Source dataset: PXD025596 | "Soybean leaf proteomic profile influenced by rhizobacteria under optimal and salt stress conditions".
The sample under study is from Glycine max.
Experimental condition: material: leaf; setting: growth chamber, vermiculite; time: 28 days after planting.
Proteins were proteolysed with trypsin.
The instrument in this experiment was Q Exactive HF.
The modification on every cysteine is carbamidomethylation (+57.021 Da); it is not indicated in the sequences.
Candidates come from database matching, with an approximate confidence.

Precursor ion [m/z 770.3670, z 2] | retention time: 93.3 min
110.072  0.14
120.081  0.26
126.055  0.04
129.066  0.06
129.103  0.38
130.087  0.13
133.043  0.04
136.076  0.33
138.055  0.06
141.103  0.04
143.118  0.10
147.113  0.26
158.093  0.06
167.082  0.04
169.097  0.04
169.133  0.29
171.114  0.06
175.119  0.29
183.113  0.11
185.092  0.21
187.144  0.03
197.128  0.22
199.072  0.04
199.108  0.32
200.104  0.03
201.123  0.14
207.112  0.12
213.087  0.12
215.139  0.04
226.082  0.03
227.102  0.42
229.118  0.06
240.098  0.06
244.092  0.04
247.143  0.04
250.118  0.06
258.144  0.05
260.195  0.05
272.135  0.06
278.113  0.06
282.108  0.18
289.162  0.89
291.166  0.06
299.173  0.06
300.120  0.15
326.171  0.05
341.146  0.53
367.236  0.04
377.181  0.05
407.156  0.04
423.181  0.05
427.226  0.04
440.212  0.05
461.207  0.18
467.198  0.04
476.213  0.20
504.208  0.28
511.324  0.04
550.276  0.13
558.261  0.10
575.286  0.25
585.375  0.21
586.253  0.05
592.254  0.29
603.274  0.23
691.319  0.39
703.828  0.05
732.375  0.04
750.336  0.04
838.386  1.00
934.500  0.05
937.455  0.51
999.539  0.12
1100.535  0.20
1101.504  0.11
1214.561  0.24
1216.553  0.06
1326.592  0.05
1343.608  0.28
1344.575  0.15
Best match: VPENYVFVMGDNR
Estimated confidence: 99%
Alternative assignments: none close
PTMs: none | Calculated mass: 1538.7188 Da | Mass error: +0.4 ppm | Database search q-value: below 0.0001 | Precursor neutral mass: 1538.719 Da | Order taken from the database: V1-P2, G10-D11
Peak identities: 120.081 = F immonium; 136.076 = Y immonium; 158.093 = y1-17; 169.133 = a2; 175.119 = y1; 197.128 = b2; 199.108 = int(PE-28); 226.082 = int(EN-18); 227.102 = int(PE); 244.092 = int(EN); 247.143 = int(VF); 250.118 = int(NY-28); 272.135 = y2-17; 278.113 = int(NY); 289.162 = y2; 326.171 = b3; 341.146 = int(PEN); 377.181 = int(NYV); 407.156 = int(ENY); 440.212 = b4; 461.207 = y4; 504.208 = int(PENY); 575.286 = a5; 586.253 = b5-17; 592.254 = y5; 603.274 = b5; 691.319 = y6; 838.386 = y7; 937.455 = y8; 1214.561 = y10; 1326.592 = y11-17; 1343.608 = y11